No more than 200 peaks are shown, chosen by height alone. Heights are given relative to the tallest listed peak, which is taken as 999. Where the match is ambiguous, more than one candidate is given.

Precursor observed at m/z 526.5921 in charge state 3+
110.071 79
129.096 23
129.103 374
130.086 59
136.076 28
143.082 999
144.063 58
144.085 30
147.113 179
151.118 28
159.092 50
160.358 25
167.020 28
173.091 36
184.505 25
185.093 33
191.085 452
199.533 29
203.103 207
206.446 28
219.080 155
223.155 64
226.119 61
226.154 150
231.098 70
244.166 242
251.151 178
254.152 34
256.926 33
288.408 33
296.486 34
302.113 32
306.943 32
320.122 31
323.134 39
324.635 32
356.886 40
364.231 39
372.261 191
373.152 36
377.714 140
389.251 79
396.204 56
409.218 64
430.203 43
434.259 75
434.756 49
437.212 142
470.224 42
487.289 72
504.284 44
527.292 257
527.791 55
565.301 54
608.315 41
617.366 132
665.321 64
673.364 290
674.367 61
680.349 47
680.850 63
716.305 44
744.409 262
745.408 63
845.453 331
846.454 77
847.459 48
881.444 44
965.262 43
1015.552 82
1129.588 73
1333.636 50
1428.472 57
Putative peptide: SMTENGLTAWDKPK (0.99)
Calculated monoisotopic mass: 1576.7555 Da
Mass error: -0.7 ppm
From protein: Thyroid hormone receptor beta (THRB, P10828)
Protein positions: 5-18
Organism: Homo sapiens
Measured neutral mass: 1576.754 Da
Order not fixed by the main ion series: S1-M2, G6-L7
Peak identities: 129.103 y1-H2O, 130.086 y1-NH3, 147.113 y1, 159.092 imm. W, 191.085 a2, 219.080 b2, 226.154 y2-H2O, 244.166 y2, 302.113 b3-H2O, 320.122 b3, 372.261 y3, 373.152 int AWD, 487.289 y4, 565.301 y10^2, 673.364 y5, 674.367 y5 M+1, 680.349 y12^2, 680.850 y12^2 M+1, 716.305 b7-NH3, 744.409 y6, 745.408 y6 M+1, 845.453 y7, 846.454 y7 M+1, 847.459 y7 M+2, 1015.552 y9, 1129.588 y10

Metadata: The specimen is from Homo sapiens. Which fragmentation method? HCD.